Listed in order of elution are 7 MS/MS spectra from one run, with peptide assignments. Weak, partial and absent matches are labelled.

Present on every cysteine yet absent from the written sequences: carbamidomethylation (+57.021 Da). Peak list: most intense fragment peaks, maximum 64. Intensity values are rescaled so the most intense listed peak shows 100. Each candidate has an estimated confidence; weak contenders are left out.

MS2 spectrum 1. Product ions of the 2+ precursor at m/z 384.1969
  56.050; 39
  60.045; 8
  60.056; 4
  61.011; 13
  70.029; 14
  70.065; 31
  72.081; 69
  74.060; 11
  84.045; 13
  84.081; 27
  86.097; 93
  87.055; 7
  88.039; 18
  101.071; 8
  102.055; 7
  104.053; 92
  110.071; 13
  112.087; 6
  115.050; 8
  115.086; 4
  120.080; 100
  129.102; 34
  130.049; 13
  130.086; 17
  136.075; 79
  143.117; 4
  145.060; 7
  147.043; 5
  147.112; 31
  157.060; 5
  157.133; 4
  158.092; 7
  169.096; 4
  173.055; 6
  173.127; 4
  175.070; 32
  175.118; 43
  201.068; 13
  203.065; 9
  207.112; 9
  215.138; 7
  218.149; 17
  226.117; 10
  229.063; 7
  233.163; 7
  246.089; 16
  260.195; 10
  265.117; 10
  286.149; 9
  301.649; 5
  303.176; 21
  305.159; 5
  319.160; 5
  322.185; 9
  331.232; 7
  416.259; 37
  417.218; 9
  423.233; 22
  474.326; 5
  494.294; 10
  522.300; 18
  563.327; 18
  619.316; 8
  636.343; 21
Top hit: none found

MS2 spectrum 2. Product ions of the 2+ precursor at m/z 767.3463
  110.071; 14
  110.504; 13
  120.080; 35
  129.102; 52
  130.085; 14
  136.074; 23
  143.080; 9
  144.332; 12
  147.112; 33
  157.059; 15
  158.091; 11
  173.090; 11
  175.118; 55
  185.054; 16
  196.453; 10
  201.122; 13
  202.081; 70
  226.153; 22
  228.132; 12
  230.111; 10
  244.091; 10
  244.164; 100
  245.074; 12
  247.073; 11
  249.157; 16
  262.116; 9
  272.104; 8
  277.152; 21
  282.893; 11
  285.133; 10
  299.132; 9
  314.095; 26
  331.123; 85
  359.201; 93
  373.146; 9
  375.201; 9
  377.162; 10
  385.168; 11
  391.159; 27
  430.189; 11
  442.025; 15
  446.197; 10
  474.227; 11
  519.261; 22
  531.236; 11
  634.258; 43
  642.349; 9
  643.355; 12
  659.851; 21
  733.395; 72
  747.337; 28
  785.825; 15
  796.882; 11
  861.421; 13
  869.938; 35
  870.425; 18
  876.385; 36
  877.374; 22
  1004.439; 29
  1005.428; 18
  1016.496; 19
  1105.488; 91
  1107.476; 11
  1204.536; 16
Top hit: not identified

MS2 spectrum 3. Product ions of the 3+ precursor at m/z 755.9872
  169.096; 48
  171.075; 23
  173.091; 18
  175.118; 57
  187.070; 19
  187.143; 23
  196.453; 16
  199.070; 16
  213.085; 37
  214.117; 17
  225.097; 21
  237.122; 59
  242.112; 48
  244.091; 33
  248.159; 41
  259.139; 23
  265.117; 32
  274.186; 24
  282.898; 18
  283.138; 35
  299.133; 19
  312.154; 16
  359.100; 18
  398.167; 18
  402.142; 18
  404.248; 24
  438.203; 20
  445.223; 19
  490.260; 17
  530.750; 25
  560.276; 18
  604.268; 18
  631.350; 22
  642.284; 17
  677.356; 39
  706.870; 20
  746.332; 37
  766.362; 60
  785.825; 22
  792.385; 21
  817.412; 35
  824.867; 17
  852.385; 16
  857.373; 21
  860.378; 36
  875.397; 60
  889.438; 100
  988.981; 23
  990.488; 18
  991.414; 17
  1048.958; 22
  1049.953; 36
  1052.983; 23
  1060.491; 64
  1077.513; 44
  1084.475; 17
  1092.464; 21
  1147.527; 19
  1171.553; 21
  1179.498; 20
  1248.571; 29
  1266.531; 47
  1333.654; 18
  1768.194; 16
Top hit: unidentified

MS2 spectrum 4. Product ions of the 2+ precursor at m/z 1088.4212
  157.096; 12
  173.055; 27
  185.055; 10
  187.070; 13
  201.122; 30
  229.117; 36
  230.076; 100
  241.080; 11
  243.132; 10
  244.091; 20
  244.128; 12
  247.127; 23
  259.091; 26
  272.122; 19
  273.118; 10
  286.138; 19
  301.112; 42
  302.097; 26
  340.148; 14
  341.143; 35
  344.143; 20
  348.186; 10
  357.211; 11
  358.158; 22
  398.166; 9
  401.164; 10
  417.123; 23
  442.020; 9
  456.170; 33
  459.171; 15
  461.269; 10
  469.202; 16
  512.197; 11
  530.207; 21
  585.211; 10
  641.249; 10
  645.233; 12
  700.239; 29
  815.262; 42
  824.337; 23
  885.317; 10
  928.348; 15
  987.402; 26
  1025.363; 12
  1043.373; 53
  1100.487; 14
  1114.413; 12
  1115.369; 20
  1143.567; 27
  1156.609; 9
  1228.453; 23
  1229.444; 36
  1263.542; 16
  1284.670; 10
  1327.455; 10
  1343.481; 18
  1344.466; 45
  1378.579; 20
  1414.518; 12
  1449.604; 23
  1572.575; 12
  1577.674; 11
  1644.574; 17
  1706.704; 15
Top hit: no reliable match
Some peaks fit a peptide that may have been co-isolated: EEVLEQADYLYSCAETEK [z=2] - 259.09 is b2 | 358.16 is b3 | 987.40 is y8 | 1100.49 is y9 | 1378.58 is y11 | 1577.67 is y13

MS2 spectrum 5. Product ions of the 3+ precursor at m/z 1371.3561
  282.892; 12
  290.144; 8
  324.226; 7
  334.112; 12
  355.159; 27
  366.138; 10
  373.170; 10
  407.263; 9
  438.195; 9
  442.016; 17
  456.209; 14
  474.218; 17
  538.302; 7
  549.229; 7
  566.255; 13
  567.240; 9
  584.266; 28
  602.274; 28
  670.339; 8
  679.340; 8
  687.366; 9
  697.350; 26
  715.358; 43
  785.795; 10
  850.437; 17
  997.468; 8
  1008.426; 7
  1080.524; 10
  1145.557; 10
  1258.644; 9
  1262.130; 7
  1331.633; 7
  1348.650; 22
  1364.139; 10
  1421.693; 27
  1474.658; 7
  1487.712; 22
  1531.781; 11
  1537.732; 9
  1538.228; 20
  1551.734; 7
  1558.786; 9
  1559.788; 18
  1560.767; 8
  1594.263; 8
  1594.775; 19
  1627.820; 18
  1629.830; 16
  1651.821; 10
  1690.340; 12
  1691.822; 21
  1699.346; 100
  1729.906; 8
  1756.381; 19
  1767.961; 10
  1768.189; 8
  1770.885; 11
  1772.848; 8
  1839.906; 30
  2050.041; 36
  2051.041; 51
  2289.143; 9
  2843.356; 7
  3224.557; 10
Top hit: no peptide assigned

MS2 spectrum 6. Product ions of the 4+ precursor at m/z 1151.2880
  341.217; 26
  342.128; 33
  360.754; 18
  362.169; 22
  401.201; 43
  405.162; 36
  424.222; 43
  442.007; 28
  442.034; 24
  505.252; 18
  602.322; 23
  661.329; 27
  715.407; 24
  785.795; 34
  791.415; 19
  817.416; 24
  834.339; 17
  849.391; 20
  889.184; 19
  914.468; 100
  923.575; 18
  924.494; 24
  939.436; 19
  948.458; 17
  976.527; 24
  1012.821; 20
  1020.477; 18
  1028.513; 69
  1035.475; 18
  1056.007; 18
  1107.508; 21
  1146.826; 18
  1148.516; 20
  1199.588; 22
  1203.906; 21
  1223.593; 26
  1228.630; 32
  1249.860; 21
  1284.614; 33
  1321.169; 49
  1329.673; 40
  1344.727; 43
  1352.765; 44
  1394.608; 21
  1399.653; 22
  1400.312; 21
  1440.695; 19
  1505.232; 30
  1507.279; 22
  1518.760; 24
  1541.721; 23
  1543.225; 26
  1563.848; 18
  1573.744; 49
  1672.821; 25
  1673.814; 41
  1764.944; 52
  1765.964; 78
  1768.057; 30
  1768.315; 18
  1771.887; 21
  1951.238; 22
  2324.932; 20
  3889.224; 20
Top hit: none found

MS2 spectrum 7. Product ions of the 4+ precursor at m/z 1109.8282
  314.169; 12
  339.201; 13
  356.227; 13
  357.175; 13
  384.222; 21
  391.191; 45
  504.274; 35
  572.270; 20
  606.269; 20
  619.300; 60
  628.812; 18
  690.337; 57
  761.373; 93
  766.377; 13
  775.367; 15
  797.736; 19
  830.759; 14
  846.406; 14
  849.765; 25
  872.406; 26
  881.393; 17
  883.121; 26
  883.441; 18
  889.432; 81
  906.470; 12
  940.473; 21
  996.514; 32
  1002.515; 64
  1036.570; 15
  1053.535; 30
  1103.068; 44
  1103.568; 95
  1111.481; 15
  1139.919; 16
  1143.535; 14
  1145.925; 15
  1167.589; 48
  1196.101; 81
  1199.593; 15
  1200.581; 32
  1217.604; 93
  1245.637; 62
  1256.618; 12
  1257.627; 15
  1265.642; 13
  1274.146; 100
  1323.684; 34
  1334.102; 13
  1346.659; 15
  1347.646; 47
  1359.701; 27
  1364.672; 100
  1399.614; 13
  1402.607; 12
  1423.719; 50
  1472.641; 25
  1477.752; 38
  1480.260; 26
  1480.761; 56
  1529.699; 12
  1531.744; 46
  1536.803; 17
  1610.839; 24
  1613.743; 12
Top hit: unassigned

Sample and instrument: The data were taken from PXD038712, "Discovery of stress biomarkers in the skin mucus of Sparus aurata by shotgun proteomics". The material is from Sparus aurata. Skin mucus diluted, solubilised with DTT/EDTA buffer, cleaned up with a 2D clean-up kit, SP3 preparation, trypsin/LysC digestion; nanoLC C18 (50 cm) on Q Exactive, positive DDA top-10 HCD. Experimental condition: material: skin mucus; treatment: hypoxia. The proteins had been digested by trypsin. Analysis was carried out on Q Exactive.